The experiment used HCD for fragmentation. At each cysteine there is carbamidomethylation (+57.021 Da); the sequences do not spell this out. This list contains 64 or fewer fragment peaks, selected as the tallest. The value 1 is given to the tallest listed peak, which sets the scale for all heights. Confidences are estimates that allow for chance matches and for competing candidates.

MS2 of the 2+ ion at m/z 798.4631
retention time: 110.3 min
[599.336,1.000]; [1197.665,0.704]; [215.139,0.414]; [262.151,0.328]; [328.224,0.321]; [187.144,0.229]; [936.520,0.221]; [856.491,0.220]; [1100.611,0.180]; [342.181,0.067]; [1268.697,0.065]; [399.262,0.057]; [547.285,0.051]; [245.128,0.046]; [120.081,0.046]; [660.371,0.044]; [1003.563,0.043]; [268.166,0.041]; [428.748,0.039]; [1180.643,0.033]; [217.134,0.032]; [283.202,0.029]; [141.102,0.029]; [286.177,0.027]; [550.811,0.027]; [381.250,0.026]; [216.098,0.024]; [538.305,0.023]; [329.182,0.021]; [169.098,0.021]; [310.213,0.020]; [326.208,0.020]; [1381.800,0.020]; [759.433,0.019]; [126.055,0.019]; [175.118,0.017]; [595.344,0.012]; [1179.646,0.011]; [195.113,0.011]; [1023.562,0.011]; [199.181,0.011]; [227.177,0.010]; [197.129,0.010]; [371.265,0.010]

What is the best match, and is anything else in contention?
TLLAPPFPVLGLDSR
How sure: 99%

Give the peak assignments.
120.08 F immonium | 141.10 AP-CO internal | 169.10 AP internal | 175.12 y1 | 187.14 a2 | 195.11 PP internal | 197.13 b2-H2O | 199.18 LL-CO internal | 215.14 b2 | 227.18 LL internal | 245.13 y2-NH3 | 262.15 y2 | 310.21 b3-H2O | 328.22 b3 | 342.18 PPF internal | 371.27 a4 | 381.25 b4-H2O | 399.26 b4 | 428.75 y8++ | 538.31 PPFPV internal | 547.29 y5 | 550.81 y10++ | 595.34 PVLGLD internal | 599.34 y11++ | 660.37 y6 | 759.43 y7 | 856.49 y8 | 1003.56 y9 | 1100.61 y10 | 1179.65 y11-H2O | 1180.64 y11-NH3 | 1197.67 y11 | 1268.70 y12

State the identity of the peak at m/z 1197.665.
Assignment for m/z 1197.665: y11, i.e. the last 11 residues (PPFPVLGLDSR), charge 1+.

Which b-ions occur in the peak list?
b2, b3 and b4.

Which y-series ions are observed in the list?
y1, y2, y5, y6, y7, y8, y9, y10, y11 and y12.

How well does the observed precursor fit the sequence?
By calculation the m/z is 798.4614, which means an error of +2.1 ppm.